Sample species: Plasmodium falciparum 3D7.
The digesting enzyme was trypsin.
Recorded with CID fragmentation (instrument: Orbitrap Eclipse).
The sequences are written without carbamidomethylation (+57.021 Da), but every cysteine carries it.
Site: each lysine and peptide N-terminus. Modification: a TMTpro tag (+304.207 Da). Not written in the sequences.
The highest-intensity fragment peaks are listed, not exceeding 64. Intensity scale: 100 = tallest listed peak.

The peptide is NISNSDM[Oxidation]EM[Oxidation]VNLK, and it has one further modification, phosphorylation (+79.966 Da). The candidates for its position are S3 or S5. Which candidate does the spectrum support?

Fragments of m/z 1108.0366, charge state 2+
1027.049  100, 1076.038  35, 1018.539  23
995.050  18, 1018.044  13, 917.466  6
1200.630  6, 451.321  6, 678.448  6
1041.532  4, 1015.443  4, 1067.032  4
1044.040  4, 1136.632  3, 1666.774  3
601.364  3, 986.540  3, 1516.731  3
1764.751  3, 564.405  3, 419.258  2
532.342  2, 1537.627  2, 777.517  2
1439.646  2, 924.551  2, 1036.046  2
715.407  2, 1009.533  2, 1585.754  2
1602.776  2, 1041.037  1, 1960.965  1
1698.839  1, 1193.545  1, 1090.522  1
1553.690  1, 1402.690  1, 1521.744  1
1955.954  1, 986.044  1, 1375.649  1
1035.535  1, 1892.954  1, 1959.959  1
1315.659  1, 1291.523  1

NIS[Phospho]NSDM[Oxidation]EM[Oxidation]VNLK, with S3 as the site. The ions y9 at 1402.690 and y10 at 1516.731 fit S3 and not S5.

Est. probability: 99%
Assignments: {"419.258": "b1", "451.321": "y1", "532.342": "b2", "564.405": "y2", "601.364": "b3-H3PO4", "678.448": "y3", "715.407": "b4-H3PO4", "777.517": "y4", "917.466": "b6-H3PO4", "924.551": "y5", "1015.443": "b6", "1076.038": "precursor-CH4SO++", "1136.632": "y7-CH4SO", "1193.545": "b8-H3PO4", "1200.630": "y7", "1291.523": "b8", "1315.659": "y8", "1402.690": "y9", "1439.646": "b10-H3PO4", "1516.731": "y10", "1537.627": "b10", "1553.690": "b11-H3PO4", "1585.754": "y11-H3PO4", "1666.774": "b12-H3PO4", "1698.839": "y12-H3PO4", "1764.751": "b12"}